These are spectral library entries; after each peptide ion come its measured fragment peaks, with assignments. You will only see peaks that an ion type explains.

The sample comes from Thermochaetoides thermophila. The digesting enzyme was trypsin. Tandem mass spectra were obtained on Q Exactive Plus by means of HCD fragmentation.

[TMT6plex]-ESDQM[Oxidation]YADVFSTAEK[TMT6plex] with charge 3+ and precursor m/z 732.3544
'1284.56' '205' [b9]; '1220.55' '78' [b9-CH4SO]; '1185.49' '648' [b8]; '1125.60' '145' [y8]; '1121.49' '236' [b8-CH4SO]; '1070.46' '102' [b7]; '1006.47' '51' [b7-CH4SO]; '999.43' '127' [b6]; '911.50' '573' [y6]; '893.49' '69' [y6-H2O]
'836.36' '999' [b5]; '819.34' '77' [b5-NH3]; '772.37' '82' [b5-CH4SO]; '764.43' '702' [y5]; '746.42' '50' [y5-H2O]; '689.33' '544' [b4]; '677.40' '413' [y4]; '659.39' '65' [y4-H2O]; '576.35' '494' [y3]; '505.32' '657' [y2]
'497.17' '55' [internal M[Oxidation]YAD]; '376.27' '614' [y1]; '350.13' '231' [internal YAD]; '235.11' '67' [internal YA]; '230.17' '380' [tag ion]; '136.08' '623' [imm. Y]; '120.08' '255' [imm. F]
Certainty: almost certain

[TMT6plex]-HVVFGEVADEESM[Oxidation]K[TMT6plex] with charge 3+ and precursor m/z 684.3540
'1183.63' '135' [b9]; '1068.60' '134' [b8]; '1054.49' '197' [y7]; '997.56' '239' [b7]; '990.49' '202' [y7-CH4SO]; '983.45' '233' [y6]; '969.56' '55' [a7]; '965.45' '44' [y6-H2O]; '919.46' '222' [y6-CH4SO]; '898.50' '999' [b6]
'870.50' '109' [a6]; '868.43' '137' [y5]; '850.42' '54' [y5-H2O]; '804.43' '138' [y5-CH4SO]; '769.45' '211' [b5]; '739.38' '254' [y4]; '721.37' '48' [y4-H2O]; '712.43' '266' [b4]; '675.39' '212' [y4-CH4SO]; '610.34' '505' [y3]
'592.32' '176' [b9++]; '565.36' '618' [b3]; '546.34' '395' [y3-CH4SO]; '534.81' '60' [b8++]; '523.31' '218' [y2]; '499.29' '179' [b7++]; '466.30' '416' [b2]; '459.31' '142' [y2-CH4SO]; '449.75' '740' [b6++]; '433.21' '55' [internal VFGE]
'385.23' '182' [b5++]; '376.27' '388' [y1]; '367.23' '229' [b1]; '356.72' '86' [b4++]; '334.14' '145' [internal FGE]; '305.67' '62' [y3++]; '286.14' '99' [internal GEV]; '283.19' '74' [b3++]; '273.67' '47' [y3-CH4SO++]; '262.16' '38' [y2++]
'245.08' '105' [internal DE]; '230.17' '226' [tag ion]; '217.08' '56' [internal ES]; '205.10' '61' [internal FG]; '187.07' '117' [internal GE]; '120.08' '92' [imm. F]; '102.05' '39' [imm. E]
Certainty: almost certain

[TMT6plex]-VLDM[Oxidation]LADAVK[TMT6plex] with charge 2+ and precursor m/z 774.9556
'1156.67' '61' [y9-CH4SO]; '1109.64' '26' [b9-CH4SO]; '1107.60' '23' [y8]; '1043.59' '33' [y8-CH4SO]; '1010.57' '24' [b8-CH4SO]; '939.53' '74' [b7-CH4SO]; '928.56' '86' [y7-CH4SO]; '845.53' '29' [y6]; '765.95' '24' [parent-H2O++]; '753.47' '23' [b5-CH4SO]
'742.96' '999' [parent-CH4SO++]; '661.40' '31' [y4]; '557.35' '122' [b3]; '546.38' '121' [y3]; '475.34' '35' [y2]; '442.32' '32' [b2]; '376.27' '177' [y1]; '329.24' '77' [b1]; '301.24' '50' [a1]; '230.17' '174' [tag ion]
Certainty: almost certain

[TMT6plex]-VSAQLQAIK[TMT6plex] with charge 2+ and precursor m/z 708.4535
'1087.67' '502' [y8]; '1040.64' '236' [b8]; '1000.63' '215' [y7]; '929.60' '156' [y6]; '927.55' '360' [b7]; '856.51' '307' [b6]; '801.54' '269' [y5]; '728.45' '270' [b5]; '688.45' '254' [y4]; '615.37' '389' [b4]
'560.40' '325' [y3]; '489.36' '255' [y2]; '487.31' '225' [b3]; '416.27' '203' [b2]; '376.27' '658' [y1]; '329.24' '393' [b1]; '301.24' '232' [a1]; '230.17' '999' [tag ion]
Certainty: almost certain